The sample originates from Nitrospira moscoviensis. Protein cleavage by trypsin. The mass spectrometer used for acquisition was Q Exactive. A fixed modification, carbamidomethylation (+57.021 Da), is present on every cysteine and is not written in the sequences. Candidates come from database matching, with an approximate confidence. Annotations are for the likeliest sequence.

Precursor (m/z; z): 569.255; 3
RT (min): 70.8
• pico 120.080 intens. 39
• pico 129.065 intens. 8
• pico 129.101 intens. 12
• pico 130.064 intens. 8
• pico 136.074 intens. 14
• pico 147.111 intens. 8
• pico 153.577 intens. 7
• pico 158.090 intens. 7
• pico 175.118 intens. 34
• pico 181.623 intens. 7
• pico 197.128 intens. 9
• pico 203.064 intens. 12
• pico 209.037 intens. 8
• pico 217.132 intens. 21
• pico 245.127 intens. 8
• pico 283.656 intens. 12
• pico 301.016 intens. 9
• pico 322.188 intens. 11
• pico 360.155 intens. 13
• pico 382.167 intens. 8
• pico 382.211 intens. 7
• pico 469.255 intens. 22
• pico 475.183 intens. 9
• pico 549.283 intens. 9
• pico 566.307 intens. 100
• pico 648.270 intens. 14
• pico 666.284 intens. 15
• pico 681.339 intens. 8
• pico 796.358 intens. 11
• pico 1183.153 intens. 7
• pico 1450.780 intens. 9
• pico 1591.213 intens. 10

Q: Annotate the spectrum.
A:
ion	m/z
y1 +R	175.12
y2 +F	322.19
y3 +F	469.26
y4 +P	566.31
y4^2	283.66
y5 +D	681.34
y6 +D	796.36
b2 +SD	203.06
b7	666.28
b8^2 +P	382.17
y1-NH3	158.09
y4-NH3	549.28
b7-H2O	648.27
internal PF-CO	217.13
internal PF	245.13
internal PFD	360.16
internal PFDD	475.18
imm. F	120.08

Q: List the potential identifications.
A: SDGPHATPFDDPFFR
Confidence in the match: 99%

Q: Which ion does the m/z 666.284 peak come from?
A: m/z 666.284 is assigned as b7, that is, the first 7 residues (SDGPHAT), charge 1+.